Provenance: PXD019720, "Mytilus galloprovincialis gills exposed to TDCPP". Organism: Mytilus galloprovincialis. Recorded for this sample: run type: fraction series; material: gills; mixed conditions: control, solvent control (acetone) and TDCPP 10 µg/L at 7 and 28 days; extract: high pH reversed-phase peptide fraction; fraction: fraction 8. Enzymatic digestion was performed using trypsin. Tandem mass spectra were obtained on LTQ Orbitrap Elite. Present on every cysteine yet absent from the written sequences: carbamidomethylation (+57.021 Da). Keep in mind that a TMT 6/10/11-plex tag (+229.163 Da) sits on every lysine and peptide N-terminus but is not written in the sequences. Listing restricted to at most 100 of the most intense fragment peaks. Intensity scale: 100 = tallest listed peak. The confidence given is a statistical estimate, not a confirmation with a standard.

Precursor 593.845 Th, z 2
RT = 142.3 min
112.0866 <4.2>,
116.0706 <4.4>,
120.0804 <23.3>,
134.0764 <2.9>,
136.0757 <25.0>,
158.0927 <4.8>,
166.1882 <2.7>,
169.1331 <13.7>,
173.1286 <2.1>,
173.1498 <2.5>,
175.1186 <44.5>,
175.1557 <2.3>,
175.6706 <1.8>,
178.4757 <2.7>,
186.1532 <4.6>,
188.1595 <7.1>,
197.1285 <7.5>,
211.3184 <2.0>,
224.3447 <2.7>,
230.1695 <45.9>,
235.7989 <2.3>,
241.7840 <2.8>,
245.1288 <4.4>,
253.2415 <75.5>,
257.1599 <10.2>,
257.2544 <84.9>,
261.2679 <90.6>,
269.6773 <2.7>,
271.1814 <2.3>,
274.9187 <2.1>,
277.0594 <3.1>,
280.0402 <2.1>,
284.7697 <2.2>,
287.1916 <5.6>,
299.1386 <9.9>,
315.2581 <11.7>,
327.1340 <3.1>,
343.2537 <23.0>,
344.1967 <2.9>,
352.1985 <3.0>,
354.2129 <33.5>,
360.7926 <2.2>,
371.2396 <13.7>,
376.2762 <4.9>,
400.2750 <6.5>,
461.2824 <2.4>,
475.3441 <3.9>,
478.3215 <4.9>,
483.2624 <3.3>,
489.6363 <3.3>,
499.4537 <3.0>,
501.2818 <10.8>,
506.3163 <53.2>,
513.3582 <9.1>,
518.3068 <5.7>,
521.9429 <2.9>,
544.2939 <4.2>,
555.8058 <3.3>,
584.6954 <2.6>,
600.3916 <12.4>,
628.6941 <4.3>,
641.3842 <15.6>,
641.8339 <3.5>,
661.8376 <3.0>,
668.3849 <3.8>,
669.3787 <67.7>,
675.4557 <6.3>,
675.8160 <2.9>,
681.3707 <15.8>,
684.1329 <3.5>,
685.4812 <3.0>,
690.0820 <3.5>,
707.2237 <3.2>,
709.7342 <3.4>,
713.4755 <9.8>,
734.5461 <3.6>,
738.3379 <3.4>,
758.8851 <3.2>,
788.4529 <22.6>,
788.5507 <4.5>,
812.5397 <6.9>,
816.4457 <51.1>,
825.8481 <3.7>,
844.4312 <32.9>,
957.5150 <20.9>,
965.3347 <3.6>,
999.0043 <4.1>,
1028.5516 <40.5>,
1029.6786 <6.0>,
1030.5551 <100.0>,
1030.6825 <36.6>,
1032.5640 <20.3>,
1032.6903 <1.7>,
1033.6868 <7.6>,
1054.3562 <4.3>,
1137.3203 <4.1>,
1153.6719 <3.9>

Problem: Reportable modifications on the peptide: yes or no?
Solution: None to report.

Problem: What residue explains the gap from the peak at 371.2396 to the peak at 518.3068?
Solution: The gap equals 147.0672 and corresponds to phenylalanine (F), which has a residue mass of 147.0684.

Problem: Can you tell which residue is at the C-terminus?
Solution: R = arginine.

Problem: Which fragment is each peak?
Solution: 112.0866 = imm. R-NH3, 120.0804 = imm. F, 136.0757 = imm. Y, 158.0927 = y1-NH3, 175.1186 = y1, 230.1695 = intact tag, 257.1599 = y2-NH3, 315.2581 = a1, 343.2537 = b1, 344.1967 = internal-FPV, 354.2129 = y3-NH3, 371.2396 = y3, 478.3215 = a2, 501.2818 = y4-NH3, 506.3163 = b2, 518.3068 = y4, 641.3842 = a3, 669.3787 = b3, 681.3707 = y5, 788.4529 = a4, 816.4457 = b4, 844.4312 = y6

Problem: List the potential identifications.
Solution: LYYFPVR
Reliability: 0.95

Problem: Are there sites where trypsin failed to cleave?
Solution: None.

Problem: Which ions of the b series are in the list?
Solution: b1, b2, b3 and b4.

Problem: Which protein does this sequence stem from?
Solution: Prostaglandin-H2 D-isomerase / glutathione transferase (MGAL_10B007051, A0A8B6CQI6), residues 6 to 12.